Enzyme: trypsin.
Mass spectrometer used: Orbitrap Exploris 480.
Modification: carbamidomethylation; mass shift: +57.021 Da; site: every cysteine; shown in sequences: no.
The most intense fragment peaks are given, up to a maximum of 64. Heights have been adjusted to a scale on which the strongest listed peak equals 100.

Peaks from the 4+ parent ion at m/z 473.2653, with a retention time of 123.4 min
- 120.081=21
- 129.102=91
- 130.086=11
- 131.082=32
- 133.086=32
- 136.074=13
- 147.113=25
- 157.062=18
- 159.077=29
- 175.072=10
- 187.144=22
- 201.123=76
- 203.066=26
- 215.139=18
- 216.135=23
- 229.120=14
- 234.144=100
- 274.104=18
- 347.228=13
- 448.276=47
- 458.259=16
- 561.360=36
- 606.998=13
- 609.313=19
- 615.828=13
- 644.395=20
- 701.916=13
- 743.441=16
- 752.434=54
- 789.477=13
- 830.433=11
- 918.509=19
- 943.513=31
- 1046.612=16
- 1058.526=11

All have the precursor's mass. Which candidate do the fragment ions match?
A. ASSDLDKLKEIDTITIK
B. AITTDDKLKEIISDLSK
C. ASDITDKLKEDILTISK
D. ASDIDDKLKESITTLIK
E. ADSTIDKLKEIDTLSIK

Choice C (ASDITDKLKEDILTISK).

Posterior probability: 0.99
Peak identities: y1 (147.113); y2 (234.144); y3 (347.228); y4 (448.276); y5 (561.360); y7 (789.477); y8 (918.509); y9 (1046.612); y11^2+ (644.395); y12^2+ (701.916); y13^2+ (752.434); y16^3+ (606.998); b2 (159.077); b3 (274.104); y1-H2O (129.102); y1-NH3 (130.086); y2-H2O (216.135); y13-H2O^2+ (743.441); a2 (131.082); internal SD-CO (175.072); internal IT-CO (187.144); internal IS (201.123); internal SD (203.066); internal IT (215.139); internal DI (229.120); internal ITDK (458.259)